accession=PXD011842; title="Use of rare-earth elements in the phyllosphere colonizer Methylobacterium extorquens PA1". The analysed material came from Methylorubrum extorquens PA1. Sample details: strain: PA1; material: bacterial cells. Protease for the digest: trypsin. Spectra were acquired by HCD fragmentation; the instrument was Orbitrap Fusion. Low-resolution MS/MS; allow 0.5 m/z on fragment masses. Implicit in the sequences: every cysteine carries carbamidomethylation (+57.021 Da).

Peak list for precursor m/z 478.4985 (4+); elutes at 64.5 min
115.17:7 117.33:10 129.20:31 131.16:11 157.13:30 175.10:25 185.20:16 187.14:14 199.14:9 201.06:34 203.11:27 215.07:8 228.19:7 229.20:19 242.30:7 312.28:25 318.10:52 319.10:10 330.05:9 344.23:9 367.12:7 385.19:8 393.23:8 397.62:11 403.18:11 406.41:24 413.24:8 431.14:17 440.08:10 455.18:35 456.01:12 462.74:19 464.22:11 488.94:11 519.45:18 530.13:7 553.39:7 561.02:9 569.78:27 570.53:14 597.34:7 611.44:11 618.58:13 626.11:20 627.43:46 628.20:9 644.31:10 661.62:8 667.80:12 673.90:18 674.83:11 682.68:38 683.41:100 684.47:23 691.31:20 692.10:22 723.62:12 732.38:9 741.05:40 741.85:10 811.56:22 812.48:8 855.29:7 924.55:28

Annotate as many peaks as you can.
y1 = 175.10; y2 = 312.28; y5 = 683.41; y6 = 811.56; y6²⁺ = 406.41; y7 = 924.55; y7²⁺ = 462.74; y8²⁺ = 519.45; y9²⁺ = 569.78; y10²⁺ = 627.43; y11²⁺ = 691.31; y12²⁺ = 741.05; y14²⁺ = 855.29; b2 = 203.11; b3 = 318.10; b4 = 431.14; b5 = 530.13; b4-H2O = 413.24; a4 = 403.18; y5 M+1 = 684.47; y6 M+1 = 812.48

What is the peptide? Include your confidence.
SDDLVQDTLLKGWQHR (prob. 0.99)